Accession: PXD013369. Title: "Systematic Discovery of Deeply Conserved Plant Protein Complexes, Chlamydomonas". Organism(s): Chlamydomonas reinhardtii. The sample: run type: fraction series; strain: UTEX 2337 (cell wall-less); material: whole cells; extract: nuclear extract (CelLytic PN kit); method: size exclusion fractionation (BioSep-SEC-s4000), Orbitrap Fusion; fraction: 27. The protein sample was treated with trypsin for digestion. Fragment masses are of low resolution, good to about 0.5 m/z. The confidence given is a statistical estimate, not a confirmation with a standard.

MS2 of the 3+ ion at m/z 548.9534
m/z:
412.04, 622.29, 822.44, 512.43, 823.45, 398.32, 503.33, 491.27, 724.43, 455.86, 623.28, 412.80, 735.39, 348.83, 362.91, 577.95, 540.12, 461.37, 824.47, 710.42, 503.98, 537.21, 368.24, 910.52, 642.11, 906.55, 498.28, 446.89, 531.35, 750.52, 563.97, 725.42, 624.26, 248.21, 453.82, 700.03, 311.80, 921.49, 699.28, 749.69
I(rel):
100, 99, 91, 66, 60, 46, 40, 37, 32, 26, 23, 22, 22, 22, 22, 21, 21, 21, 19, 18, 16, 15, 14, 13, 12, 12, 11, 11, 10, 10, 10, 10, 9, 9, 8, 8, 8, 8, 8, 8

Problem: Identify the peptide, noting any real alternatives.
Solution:
#1 IIHSC(+57.02)IVSLMQDTK, probability 99%

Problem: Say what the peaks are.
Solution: y7^2 or b7^2 at 412.04 | y5 at 622.29 | y7 at 822.44 | b9^2 at 512.43 | b9-H2O^2 at 503.33 | y4 at 491.27 | b6 at 724.43 | b8^2 at 455.86 | y5+i at 623.28 | y6 at 735.39 | b6^2 at 362.91 | b10^2 at 577.95 | y8^2 at 461.37 | y6^2 at 368.24 | b8 at 910.52 | b11^2 at 642.11 | b8-H2O^2 at 446.89 | b6+i at 725.42 | y2 at 248.21 | y5^2 at 311.80 | y8 at 921.49 | b12^2 at 699.28 | b13^2 at 749.69

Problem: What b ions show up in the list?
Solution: b6, b8, b9, b10, b11, b12 and b13.